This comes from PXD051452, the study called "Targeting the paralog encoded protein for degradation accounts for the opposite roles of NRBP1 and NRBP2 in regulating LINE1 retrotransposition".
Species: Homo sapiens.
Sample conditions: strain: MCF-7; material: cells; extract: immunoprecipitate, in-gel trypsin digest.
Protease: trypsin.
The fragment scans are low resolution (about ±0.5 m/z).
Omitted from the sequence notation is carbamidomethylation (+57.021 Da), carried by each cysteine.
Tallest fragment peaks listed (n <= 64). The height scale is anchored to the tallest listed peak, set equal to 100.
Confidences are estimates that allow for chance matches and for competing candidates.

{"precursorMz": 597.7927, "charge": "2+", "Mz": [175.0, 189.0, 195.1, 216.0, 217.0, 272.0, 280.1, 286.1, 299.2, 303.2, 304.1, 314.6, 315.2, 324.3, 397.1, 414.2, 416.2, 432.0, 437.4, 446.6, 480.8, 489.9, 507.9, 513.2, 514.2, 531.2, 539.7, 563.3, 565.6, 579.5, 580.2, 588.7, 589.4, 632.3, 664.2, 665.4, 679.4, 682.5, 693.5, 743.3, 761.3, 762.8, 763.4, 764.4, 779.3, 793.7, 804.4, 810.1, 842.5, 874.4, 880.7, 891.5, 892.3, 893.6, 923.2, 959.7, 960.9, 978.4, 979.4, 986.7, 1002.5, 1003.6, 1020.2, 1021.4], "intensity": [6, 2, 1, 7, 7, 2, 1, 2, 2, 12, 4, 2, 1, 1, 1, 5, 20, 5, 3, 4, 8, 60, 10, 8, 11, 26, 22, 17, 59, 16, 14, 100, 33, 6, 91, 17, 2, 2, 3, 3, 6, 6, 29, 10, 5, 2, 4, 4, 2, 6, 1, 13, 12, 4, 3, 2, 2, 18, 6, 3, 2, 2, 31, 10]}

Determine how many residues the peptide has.
The peptide is 10 residues long.

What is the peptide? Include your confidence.
SESQVTM[Oxidation]LQR
Conf.: 99%

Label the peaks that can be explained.
ion	m/z
y1	175.0
y2	303.2
b3	304.1
b4-H2O	414.2
y3	416.2
b4	432.0
y8²⁺	489.9
b5-H2O	513.2
b5-NH3	514.2
b5	531.2
y4	563.3
parent-H2O²⁺	588.7
b6	632.3
y5	664.2
y5 13C	665.4
b7-H2O	761.3
y6	763.4
y6 13C	764.4
b7	779.3
y7	891.5
y8	978.4
y8 13C	979.4
b9-H2O	1002.5
b9-H2O 13C	1003.6
b9	1020.2
b9 13C	1021.4

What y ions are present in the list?
y1, y2, y3, y4, y5, y6, y7 and y8.